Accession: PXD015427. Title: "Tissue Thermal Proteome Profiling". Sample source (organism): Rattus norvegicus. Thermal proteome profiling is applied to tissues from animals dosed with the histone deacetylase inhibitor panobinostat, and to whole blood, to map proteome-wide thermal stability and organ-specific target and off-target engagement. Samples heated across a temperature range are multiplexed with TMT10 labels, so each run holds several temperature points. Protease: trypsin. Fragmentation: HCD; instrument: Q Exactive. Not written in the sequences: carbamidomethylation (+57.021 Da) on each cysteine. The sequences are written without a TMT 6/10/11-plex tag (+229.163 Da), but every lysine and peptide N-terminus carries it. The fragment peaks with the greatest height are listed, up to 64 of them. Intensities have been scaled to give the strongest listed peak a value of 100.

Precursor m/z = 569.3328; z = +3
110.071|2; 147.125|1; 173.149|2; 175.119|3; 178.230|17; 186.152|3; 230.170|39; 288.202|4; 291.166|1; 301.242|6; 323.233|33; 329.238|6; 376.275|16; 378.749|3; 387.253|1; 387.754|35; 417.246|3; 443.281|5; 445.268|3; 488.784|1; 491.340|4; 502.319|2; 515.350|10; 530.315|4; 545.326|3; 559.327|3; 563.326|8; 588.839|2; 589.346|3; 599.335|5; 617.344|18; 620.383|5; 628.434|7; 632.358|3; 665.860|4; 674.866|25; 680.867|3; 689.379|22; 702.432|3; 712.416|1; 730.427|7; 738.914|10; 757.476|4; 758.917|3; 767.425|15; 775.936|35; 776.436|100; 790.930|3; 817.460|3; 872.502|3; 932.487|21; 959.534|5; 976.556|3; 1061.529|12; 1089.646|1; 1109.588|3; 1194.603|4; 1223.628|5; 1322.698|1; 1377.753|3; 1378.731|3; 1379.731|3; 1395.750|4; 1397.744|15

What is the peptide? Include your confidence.
VNSSLSDELRK [0.99]

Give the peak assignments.
m/z 376.275: y1
m/z 323.233: y3++
m/z 387.754: y4++
m/z 445.268: y5++
m/z 976.556: y6
m/z 488.784: y6++
m/z 1089.646: y7
m/z 545.326: y7++
m/z 588.839: y8++
m/z 632.358: y9++
m/z 1377.753: y10
m/z 689.379: y10++
m/z 329.238: b1
m/z 443.281: b2
m/z 530.315: b3
m/z 617.344: b4
m/z 730.427: b5
m/z 817.460: b6
m/z 932.487: b7
m/z 1061.529: b8
m/z 665.860: b10++
m/z 515.350: y2-NH3
m/z 628.434: y3-NH3
m/z 757.476: y4-NH3
m/z 378.749: y4-H2O++
m/z 872.502: y5-NH3
m/z 959.534: y6-NH3
m/z 680.867: y10-NH3++
m/z 599.335: b4-H2O
m/z 712.416: b5-H2O
m/z 301.242: a1
m/z 502.319: a3
m/z 589.346: a4
m/z 702.432: a5
m/z 563.326: precursor-H2O+++
m/z 230.170: intact tag

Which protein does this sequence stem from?
ARF GTPase-activating protein GIT1 (Git1, Q9Z272), residues 455 to 465.

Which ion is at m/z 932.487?
m/z 932.487 is b7: the first 7 residues (VNSSLSD), charge 1+.

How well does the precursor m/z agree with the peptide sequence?
Calculated m/z 569.3331 implies an error of -0.6 ppm.

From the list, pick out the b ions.
b1, b2, b3, b4, b5, b6, b7, b8 and b10.